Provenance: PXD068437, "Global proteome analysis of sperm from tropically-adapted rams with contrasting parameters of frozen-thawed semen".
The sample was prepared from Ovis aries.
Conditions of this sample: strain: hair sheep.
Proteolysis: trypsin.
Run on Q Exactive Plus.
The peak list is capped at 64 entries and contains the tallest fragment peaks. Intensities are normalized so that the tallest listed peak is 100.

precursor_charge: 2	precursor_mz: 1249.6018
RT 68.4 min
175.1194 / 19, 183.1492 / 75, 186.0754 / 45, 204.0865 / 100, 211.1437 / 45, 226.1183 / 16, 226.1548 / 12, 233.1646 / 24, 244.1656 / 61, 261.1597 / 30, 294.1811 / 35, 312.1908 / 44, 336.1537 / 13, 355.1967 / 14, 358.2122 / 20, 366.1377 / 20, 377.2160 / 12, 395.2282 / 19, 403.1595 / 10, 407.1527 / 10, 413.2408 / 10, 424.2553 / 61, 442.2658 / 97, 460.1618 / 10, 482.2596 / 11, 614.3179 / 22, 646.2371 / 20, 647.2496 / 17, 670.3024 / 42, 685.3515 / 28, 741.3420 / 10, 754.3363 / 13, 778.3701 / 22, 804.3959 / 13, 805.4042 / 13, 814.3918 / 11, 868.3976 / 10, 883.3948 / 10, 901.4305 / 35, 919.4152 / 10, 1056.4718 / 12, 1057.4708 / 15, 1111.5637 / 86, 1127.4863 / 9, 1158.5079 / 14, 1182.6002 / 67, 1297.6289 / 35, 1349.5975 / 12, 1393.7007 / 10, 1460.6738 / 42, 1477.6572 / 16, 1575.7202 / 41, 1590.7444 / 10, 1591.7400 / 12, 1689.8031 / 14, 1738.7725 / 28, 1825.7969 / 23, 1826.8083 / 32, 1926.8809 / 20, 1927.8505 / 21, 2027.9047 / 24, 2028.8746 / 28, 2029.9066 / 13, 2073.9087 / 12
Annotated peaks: {"y_2": 244.17, "y_4": 442.27, "y_6": 614.32, "y_7": 685.35, "y_8": 814.39, "y_9": 901.43, "y_11": 1111.56, "y_12": 1182.60, "y_13": 1297.63, "y_15": 1575.72, "y_16": 1738.77, "y_17": 1825.80, "y_19": 2027.90, "b_2": 261.16, "b_3": 358.21, "y_2-H2O": 226.15, "y_4-H2O": 424.26, "a_2": 233.16, "internal-LP-CO": 183.15, "internal-LP": 211.14, "internal-PIT-H2O": 294.18, "internal-PIT": 312.19, "internal-PITT": 413.24, "y_17 isotope": 1826.81}
Candidate sequences:
1. FLPITTSYDYDAPISEAGDPTPK (99%)
Chemical formula: C114H168N24O39
Theoretical neutral mass: 2497.1901 Da
Precursor error: -0.4 ppm
Bond coverage: 15 of 22
Neutral mass: 2497.189 Da